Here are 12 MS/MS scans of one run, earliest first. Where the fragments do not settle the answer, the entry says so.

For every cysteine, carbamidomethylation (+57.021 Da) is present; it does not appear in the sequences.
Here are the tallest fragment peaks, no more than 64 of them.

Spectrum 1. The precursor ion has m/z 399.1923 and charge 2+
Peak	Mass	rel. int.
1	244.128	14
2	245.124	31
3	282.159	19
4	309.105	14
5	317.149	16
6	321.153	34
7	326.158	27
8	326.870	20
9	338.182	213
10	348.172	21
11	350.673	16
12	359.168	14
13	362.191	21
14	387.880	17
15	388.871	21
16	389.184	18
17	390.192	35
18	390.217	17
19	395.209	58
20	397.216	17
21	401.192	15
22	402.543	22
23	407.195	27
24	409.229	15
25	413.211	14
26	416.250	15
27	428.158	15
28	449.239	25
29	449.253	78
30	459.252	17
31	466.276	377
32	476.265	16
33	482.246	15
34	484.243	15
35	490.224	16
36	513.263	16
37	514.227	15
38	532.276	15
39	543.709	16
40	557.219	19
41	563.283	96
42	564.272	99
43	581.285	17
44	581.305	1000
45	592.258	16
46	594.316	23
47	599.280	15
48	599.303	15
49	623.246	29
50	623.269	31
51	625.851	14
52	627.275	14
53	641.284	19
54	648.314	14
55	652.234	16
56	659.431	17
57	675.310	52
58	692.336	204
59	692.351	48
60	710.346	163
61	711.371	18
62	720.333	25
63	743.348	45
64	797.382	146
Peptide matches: not identified
Measured neutral mass: 796.370 Da

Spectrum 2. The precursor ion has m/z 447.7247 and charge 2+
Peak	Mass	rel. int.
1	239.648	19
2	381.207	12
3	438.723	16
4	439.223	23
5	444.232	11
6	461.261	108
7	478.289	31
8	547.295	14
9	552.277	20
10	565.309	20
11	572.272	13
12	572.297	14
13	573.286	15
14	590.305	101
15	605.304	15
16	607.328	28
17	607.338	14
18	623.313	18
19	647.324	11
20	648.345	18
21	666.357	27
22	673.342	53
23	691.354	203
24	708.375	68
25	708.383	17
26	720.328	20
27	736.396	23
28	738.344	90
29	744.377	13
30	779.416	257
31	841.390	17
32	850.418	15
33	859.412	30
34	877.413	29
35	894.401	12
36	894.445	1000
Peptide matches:
  DATEFRR - 0.95
Mass error: -0.8 ppm; Explained intensity: 76%; Backbone bonds with an ion: 5 of 6; Measured neutral mass: 893.435 Da
Peak identities: 478.289 -> y3, 607.328 -> y4, 708.375 -> y5, 779.416 -> y6, 720.328 -> b6, 461.261 -> y3-NH3, 590.305 -> y4-NH3, 691.354 -> y5-NH3, 381.207 -> y6-H2O++, 894.445 -> p

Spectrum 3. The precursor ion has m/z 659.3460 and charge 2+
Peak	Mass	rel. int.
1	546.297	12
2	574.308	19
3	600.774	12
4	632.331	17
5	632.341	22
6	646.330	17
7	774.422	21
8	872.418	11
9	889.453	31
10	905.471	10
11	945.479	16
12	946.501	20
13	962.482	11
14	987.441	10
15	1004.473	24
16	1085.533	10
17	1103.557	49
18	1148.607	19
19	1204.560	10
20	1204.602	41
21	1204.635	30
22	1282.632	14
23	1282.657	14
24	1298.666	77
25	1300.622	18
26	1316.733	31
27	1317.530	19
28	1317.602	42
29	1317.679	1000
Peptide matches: no reliable match
Measured neutral mass: 1316.677 Da

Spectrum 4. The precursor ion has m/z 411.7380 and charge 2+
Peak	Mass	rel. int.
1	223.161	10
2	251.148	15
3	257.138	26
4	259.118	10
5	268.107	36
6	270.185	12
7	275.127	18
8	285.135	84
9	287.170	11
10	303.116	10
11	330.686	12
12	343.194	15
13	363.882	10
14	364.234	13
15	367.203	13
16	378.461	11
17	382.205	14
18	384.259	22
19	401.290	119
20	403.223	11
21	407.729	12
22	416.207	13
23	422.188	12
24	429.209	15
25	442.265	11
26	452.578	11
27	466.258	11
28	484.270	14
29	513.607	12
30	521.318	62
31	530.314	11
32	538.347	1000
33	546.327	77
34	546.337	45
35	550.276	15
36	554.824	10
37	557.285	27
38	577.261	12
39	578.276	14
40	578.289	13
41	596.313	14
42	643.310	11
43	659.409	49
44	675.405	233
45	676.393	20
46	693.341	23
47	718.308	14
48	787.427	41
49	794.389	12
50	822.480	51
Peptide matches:
  YLVDGKK - 0.45
Measured neutral mass: 821.461 Da
Peak identities: 546.327 -> y5, 659.409 -> y6, 403.223 -> p-NH3++

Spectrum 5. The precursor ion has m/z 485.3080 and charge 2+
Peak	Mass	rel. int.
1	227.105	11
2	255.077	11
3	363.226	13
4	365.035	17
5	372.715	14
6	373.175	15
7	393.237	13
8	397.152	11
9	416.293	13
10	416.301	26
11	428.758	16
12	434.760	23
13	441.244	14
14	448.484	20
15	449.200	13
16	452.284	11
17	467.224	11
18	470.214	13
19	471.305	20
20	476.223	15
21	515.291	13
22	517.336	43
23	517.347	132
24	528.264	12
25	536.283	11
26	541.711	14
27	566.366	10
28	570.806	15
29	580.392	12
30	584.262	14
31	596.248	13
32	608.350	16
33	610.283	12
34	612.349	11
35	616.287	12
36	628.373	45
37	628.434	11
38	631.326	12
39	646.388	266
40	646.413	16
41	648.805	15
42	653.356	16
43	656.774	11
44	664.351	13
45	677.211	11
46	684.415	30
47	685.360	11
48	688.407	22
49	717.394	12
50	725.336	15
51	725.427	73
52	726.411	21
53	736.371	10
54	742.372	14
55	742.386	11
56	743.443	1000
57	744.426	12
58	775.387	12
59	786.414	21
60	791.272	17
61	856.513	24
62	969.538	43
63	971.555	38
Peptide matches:
  ILPESLVAK - 0.60
Measured neutral mass: 968.601 Da
Peak identities: 517.336 -> y5, 646.388 -> y6, 743.443 -> y7, 856.513 -> y8, 428.758 -> y8++, 628.373 -> y6-H2O, 725.427 -> y7-H2O, 726.411 -> y7-NH3, 227.105 -> int. PE

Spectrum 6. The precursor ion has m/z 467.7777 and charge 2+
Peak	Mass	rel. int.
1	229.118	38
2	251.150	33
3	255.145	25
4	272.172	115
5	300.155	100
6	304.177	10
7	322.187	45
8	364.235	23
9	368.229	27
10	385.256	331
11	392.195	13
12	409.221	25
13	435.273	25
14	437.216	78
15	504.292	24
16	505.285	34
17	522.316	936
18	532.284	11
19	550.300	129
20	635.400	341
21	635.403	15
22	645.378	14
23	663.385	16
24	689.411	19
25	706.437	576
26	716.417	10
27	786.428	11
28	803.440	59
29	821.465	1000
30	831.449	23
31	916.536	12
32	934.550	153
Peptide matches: no confident match
Measured neutral mass: 933.541 Da

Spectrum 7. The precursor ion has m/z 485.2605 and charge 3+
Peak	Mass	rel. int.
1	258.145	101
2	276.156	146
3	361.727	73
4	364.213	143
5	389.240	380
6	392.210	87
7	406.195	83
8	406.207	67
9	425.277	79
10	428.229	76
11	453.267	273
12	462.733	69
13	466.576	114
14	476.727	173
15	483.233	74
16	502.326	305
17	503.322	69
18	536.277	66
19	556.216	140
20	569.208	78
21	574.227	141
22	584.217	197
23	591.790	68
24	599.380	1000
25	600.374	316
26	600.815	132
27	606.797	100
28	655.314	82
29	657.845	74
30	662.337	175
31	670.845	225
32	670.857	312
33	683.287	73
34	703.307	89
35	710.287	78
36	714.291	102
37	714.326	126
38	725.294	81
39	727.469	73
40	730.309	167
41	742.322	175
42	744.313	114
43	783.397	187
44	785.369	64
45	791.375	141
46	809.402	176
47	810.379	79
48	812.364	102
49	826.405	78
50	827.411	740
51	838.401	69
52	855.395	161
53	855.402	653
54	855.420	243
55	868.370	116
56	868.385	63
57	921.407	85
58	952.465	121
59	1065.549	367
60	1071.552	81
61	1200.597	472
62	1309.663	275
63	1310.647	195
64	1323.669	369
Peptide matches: unassigned
Measured neutral mass: 1452.760 Da

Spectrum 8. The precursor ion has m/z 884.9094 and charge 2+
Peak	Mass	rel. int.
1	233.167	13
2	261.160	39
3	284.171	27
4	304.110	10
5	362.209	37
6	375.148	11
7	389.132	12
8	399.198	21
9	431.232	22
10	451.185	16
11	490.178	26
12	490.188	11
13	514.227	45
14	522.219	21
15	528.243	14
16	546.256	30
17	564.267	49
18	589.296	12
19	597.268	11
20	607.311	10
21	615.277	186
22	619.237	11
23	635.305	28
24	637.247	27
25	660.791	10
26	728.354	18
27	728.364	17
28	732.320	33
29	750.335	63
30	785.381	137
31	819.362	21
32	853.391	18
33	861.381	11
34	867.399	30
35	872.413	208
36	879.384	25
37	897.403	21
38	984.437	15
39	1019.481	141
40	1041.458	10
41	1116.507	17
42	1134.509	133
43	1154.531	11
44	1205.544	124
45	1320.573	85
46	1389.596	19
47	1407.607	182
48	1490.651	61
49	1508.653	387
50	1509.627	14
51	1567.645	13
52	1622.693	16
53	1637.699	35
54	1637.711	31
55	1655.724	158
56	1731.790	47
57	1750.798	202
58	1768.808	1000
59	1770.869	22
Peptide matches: no reliable match
Measured neutral mass: 1767.804 Da

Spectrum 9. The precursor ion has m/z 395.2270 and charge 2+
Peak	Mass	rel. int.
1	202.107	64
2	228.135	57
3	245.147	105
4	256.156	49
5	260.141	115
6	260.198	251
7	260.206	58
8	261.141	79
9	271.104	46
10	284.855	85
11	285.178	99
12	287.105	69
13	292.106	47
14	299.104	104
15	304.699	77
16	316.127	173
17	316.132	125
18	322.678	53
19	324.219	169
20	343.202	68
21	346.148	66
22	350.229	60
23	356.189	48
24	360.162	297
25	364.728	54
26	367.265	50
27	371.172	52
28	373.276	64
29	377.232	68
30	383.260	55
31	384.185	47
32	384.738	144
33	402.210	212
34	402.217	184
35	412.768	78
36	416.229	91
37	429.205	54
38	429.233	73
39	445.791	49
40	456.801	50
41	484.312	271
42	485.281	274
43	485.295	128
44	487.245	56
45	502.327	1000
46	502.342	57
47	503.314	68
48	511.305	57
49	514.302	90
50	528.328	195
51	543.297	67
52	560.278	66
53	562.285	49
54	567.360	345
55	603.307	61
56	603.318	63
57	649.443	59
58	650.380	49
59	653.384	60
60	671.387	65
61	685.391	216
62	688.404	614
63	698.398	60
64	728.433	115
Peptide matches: no confident match
Measured neutral mass: 788.439 Da

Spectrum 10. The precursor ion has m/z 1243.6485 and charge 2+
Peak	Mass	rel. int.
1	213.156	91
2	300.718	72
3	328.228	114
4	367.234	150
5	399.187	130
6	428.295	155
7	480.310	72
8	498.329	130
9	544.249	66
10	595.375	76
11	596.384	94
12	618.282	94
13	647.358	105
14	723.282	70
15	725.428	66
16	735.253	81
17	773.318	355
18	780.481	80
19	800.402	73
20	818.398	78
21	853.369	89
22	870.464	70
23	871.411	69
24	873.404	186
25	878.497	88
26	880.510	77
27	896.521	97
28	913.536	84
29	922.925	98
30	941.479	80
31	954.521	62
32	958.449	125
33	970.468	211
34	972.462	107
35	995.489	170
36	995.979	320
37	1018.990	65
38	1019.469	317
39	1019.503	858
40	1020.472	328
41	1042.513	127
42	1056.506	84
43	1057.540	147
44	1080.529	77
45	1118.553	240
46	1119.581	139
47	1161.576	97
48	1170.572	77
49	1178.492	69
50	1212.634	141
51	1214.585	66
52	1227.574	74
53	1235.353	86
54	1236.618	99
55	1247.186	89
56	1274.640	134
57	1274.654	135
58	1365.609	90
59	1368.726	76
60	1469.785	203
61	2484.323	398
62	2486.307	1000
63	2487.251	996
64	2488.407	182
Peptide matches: no confident match
Measured neutral mass: 2485.282 Da

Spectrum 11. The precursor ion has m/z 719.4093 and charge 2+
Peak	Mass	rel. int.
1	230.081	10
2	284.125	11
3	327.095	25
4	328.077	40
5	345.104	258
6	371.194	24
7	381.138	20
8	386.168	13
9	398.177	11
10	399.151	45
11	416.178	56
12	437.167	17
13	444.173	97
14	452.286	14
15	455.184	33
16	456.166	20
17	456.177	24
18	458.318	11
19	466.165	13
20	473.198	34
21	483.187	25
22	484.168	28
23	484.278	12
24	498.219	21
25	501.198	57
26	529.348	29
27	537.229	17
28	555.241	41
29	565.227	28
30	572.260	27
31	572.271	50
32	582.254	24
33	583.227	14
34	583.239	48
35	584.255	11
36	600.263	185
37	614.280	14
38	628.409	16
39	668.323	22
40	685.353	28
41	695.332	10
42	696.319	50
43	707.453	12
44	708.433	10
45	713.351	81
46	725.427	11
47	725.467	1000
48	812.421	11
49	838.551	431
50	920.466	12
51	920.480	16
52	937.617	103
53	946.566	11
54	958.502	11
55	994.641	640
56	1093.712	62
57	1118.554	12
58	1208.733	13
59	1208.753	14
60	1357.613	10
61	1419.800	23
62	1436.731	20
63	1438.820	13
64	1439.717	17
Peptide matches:
  TQFFKGTVIQLR - 0.30
Measured neutral mass: 1436.804 Da
Peak identities: 529.348 -> y4, 628.409 -> y5, 1208.733 -> y10

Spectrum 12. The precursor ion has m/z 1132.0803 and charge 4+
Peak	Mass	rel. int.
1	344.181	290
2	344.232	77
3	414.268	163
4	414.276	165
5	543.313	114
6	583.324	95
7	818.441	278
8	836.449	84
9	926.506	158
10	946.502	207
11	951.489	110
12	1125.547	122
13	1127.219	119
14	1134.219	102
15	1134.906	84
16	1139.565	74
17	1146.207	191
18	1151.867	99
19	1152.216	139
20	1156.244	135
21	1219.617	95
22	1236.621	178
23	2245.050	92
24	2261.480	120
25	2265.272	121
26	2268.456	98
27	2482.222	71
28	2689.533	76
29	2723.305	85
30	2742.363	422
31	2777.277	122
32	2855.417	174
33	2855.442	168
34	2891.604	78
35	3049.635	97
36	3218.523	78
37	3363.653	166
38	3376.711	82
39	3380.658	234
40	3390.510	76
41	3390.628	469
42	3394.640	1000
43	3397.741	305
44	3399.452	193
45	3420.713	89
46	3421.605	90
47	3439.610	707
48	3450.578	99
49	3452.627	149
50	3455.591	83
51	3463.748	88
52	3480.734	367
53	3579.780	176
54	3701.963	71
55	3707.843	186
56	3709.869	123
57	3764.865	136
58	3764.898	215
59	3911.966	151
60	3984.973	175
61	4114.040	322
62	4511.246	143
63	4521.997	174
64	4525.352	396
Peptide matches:
  IYDKLFTVEQPDAEKDVDFLNFINPDSVQVVQGFAEPGLK - 0.50
Measured neutral mass: 4524.292 Da
Peak identities: 414.268 -> y4, 543.313 -> y5, 818.441 -> y8, 946.502 -> y9, 1139.565 -> y31+++, 2855.417 -> b24, 3480.734 -> b30, 3579.780 -> b31, 3707.843 -> b32, 1236.621 -> b32+++, 3764.865 -> b33, 3911.966 -> b34, 3363.653 -> b29-H2O

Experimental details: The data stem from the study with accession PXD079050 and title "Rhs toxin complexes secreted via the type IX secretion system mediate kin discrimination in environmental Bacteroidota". The sample was taken from Chryseobacterium nematophagum. Recorded for this sample: material: culture supernatant (secreted proteins); time: overnight culture; extract: TCA precipitation. Digested with trypsin. Instrument = timsTOF HT.